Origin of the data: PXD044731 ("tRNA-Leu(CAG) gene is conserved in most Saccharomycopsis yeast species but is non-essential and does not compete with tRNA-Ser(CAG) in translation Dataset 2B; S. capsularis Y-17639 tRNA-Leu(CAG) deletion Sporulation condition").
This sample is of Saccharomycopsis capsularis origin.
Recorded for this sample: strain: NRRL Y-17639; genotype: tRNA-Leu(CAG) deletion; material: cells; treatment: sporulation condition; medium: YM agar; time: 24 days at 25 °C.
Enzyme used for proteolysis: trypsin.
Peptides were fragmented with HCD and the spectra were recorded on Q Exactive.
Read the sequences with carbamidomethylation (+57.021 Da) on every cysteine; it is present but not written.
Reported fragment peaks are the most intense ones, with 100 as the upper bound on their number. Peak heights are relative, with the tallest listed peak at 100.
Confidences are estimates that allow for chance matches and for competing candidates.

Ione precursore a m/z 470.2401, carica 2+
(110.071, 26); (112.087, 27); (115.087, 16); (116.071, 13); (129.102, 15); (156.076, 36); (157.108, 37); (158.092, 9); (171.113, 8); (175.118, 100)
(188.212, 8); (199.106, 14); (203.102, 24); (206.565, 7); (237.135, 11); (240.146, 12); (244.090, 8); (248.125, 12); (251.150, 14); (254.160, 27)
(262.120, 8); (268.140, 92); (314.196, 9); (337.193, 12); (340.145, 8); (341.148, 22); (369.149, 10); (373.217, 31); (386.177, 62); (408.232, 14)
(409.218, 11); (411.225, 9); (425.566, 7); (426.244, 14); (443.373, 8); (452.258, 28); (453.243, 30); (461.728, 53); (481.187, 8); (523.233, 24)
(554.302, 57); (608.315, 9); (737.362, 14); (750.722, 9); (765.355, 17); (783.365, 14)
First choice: RNDHLER, 0.80
Precursor neutral mass: 938.466 Da
Annotation:
- imm. H, 110.071
- imm. R-NH3, 112.087
- y1-H2O, 157.108
- y1-NH3, 158.092
- y1, 175.118
- b4^2+, 262.120
- b3-NH3, 369.149
- b3, 386.177
- parent-NH3^2+, 461.728
- b4, 523.233
- y4, 554.302
- a6, 737.362
- b6, 765.355
- y6, 783.365